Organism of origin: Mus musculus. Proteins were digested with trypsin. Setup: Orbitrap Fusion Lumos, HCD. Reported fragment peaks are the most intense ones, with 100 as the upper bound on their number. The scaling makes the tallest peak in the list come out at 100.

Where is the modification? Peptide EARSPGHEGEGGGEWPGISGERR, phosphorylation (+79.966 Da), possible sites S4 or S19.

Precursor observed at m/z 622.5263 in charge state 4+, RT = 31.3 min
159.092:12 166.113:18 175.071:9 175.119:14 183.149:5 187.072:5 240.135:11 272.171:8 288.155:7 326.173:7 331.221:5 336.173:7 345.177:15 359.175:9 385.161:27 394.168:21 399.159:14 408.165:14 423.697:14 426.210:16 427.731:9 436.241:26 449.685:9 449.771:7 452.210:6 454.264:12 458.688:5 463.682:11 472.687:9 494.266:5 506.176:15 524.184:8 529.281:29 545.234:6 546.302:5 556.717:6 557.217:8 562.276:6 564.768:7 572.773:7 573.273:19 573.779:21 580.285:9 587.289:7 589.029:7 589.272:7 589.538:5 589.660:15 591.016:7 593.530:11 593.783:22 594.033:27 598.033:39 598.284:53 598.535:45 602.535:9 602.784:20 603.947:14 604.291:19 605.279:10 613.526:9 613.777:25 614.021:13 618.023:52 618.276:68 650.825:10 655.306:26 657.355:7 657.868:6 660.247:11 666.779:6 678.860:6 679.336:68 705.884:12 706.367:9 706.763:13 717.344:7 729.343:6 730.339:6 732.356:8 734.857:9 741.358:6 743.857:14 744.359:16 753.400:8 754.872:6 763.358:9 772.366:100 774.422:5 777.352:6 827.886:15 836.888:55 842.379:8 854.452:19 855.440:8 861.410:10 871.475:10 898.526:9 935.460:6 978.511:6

It sits on S4: EARS(+79.97)PGHEGEGGGEWPGISGERR. There is a fit between y_13++ at 679.336, y_15++ at 772.366 and y_16++ at 836.888 and S4, and none between y_13++ at 679.336, y_15++ at 772.366 and y_16++ at 836.888 and S19.

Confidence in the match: almost certain
Matched peaks: {"175.119": "y_1 +R", "331.221": "y_2 +R", "166.113": "y_2++", "774.422": "y_7", "871.475": "y_8 +P", "436.241": "y_8++", "529.281": "y_9++ +W", "650.825": "y_12++ +GGE", "679.336": "y_13++ +G", "743.857": "y_14++ +E", "772.366": "y_15++ +G", "836.888": "y_16++ +E", "603.947": "y_17+++ +H", "655.306": "y_19+++ +PG", "524.184": "b_4", "408.165": "b_7++ +PGH", "472.687": "b_8++ +E", "587.289": "y_5-NH3", "854.452": "y_8-NH3", "427.731": "y_8-NH3++", "734.857": "y_14-H2O++", "763.358": "y_15-H2O++", "827.886": "y_16-H2O++", "426.210": "b_4-H3PO4", "506.176": "b_4-H2O", "580.285": "b_6-H3PO4", "660.247": "b_6-H2O", "717.344": "b_7-H3PO4", "359.175": "b_7-H3PO4++", "399.159": "b_7-H2O++", "423.697": "b_8-H3PO4++", "463.682": "b_8-H2O++", "452.210": "b_9-H3PO4++", "556.717": "b_10-H2O++", "666.779": "b_14-H3PO4++", "706.763": "b_14-H2O++", "598.033": "precursor-H3PO4++++", "618.023": "precursor-H2O++++", "618.276": "precursor-NH3++++", "187.072": "internal EG", "159.092": "imm(W)", "557.217": "b_10-H2O++ isotope", "598.284": "precursor-H3PO4++++ isotope", "598.535": "precursor-H3PO4++++ 2nd isotope", "744.359": "y_14++ isotope"}